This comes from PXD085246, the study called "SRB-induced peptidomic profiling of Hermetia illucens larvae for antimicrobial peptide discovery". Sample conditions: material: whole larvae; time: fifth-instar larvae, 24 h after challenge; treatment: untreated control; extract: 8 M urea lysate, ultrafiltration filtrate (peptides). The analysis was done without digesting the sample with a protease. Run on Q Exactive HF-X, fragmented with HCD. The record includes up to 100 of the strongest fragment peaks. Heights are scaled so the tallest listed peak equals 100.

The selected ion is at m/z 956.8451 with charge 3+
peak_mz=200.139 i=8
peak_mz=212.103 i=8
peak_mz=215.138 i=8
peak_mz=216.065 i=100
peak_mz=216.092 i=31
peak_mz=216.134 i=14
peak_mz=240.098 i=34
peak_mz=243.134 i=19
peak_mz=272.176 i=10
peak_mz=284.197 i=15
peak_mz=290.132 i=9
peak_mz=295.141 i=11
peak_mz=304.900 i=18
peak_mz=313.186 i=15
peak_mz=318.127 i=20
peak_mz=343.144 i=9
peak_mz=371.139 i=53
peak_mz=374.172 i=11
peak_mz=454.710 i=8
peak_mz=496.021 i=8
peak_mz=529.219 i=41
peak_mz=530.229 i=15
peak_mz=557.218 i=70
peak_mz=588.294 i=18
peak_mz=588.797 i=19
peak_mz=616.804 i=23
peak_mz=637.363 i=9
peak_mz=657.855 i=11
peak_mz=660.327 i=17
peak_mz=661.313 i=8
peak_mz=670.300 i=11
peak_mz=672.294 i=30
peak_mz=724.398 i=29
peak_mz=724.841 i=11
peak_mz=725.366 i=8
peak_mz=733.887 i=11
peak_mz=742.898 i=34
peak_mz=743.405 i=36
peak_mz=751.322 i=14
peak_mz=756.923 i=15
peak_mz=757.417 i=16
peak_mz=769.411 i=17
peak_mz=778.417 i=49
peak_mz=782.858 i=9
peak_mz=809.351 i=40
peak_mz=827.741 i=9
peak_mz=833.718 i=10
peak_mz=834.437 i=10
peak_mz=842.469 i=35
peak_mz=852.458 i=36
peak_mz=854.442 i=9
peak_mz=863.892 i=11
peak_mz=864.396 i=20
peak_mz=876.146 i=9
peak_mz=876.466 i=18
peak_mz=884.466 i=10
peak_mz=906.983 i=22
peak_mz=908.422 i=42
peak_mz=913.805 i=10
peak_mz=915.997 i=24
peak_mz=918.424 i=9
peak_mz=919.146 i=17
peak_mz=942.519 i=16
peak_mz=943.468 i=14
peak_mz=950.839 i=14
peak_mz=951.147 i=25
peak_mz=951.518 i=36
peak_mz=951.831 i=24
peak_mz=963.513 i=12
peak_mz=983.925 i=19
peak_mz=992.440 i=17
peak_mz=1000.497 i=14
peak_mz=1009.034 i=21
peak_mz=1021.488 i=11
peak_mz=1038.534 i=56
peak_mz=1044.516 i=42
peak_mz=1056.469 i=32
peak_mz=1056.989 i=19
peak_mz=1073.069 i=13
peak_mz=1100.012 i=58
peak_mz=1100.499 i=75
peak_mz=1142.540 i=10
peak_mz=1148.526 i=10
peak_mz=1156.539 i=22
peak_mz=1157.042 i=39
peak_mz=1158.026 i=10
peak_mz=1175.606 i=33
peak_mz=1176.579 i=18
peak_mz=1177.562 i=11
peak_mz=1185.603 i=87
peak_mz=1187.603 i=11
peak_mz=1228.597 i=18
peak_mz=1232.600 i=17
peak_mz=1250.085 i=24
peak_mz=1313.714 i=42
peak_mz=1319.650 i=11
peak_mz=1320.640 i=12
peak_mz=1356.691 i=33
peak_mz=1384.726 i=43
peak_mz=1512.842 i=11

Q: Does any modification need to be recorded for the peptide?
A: No, none.

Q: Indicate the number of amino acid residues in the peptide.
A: Length: 24 residues.

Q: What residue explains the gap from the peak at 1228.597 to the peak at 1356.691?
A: The residue matching the gap of 128.094 is lysine (K), residue mass 128.095.

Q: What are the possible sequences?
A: LEMIGRNETPSKKAKFWQSYVRSL - confident

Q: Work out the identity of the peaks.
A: y5 (637.363), y6 (724.398), y7 (852.458), y8 (1038.534), y9 (1185.603), y10 (1313.714), y11 (1384.726), y12 (1512.842), y12++ (756.923), y23+++ (919.146), b2 (243.134), b3 (374.172), b8 (943.468), b9 (1044.516), b11 (1228.597), b12 (1356.691), b13++ (742.898), b14++ (778.417), b15++ (842.469), b16++ (915.997), b17++ (1009.034), b18++ (1073.069), y7-H2O (834.437), b13-H2O++ (733.887), b14-H2O++ (769.411), b16-H2O++ (906.983), a2 (215.138), parent-H2O+++ (950.839), internal PSK (313.186), b13++ M+1 (743.405)